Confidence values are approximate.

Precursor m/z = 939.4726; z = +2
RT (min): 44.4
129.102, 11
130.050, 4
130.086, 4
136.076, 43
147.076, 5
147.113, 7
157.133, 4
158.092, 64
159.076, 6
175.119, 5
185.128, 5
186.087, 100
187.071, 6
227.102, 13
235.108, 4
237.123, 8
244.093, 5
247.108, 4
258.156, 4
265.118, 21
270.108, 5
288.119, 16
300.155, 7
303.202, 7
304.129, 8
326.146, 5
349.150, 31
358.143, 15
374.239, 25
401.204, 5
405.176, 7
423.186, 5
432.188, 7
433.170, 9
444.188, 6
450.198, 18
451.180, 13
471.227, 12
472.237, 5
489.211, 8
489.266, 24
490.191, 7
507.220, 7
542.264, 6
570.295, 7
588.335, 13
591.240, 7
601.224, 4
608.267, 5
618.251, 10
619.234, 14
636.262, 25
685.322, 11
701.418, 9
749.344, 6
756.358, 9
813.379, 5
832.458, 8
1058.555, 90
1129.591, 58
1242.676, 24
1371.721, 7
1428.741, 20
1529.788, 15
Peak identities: [(147.113, "y1"), (303.202, "y3"), (374.239, "y4"), (489.266, "y5"), (588.335, "y6"), (701.418, "y7"), (832.458, "y8"), (1058.555, "y10"), (1129.591, "y11"), (1242.676, "y12"), (1371.721, "y13"), (1428.741, "y14"), (1529.788, "y15"), (186.087, "b2"), (349.150, "b3"), (450.198, "b4"), (507.220, "b5"), (636.262, "b6"), (749.344, "b7"), (129.102, "y1-H2O"), (130.086, "y1-NH3"), (472.237, "y5-NH3"), (432.188, "b4-H2O"), (489.211, "b5-H2O"), (618.251, "b6-H2O"), (158.092, "a2"), (608.267, "a6"), (157.133, "internal-IA-CO"), (159.076, "internal-TG"), (185.128, "internal-IA"), (187.071, "internal-GE"), (227.102, "internal-PE"), (235.108, "internal-AY"), (237.123, "internal-YT-CO"), (244.093, "internal-DAG"), (247.108, "internal-YT-H2O"), (265.118, "internal-YT"), (270.108, "internal-TGE-H2O"), (288.119, "internal-TGE"), (300.155, "internal-GEI"), (358.143, "internal-PEM"), (401.204, "internal-TGEI"), (451.180, "internal-YTGE"), (471.227, "internal-PEML"), (570.295, "internal-PEMLV"), (685.322, "internal-PEMLVD"), (136.076, "immonium Y")]
Leading candidate: (cam)-GAYTGEIAPEMLVDAGVK (possible)

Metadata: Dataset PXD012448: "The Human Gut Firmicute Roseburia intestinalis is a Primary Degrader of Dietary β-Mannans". The sample is from Roseburia intestinalis L1-82. Experimental condition: strain: L1-82; genome: PRJNA30005; medium: YCFA with 0.5% glucose; time: mid-exponential phase. Cleavage enzyme: trypsin. Spectra from Q Exactive, fragmentation method HCD.